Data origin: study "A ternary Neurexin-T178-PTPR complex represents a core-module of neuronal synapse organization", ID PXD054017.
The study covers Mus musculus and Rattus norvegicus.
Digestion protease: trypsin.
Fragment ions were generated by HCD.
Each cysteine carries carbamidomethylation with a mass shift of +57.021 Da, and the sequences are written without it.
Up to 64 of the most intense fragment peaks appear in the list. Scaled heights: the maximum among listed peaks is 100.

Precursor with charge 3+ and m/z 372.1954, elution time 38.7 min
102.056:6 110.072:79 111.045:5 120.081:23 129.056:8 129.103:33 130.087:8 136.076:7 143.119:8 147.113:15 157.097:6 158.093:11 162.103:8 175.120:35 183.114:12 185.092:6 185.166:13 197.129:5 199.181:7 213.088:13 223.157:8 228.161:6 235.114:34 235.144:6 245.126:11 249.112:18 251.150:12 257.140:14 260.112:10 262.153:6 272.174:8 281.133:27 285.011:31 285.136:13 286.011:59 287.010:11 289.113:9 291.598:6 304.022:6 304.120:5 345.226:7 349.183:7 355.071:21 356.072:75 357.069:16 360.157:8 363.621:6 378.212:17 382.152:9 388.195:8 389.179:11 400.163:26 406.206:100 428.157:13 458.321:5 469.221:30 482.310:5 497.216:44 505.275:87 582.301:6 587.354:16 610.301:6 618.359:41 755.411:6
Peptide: PDFHLVGSSR (very high)
Modifications: none; Molecular formula: C49H75N15O15; Calculated monoisotopic mass: 1113.5567 Da; Mass error: +6.9 ppm; Intensity explained: 58%; Neutral mass: 1113.564 Da
Explained peaks: 110.072 H immonium, 120.081 F immonium, 129.103 int VG-28, 157.097 int VG, 158.093 y1-17, 175.120 y1, 185.092 a2, 213.088 b2, 223.157 int HL-28, 245.126 y2-17, 249.112 b4^2+, 251.150 int HL, 257.140 int FH-28, 262.153 y2, 285.136 int FH, 349.183 y3, 360.157 b3, 378.212 y7^2+, 388.195 y4-18, 389.179 y4-17, 400.163 int DFH, 406.206 y4, 469.221 a4, 497.216 b4, 505.275 y5, 582.301 a5, 610.301 b5, 618.359 y6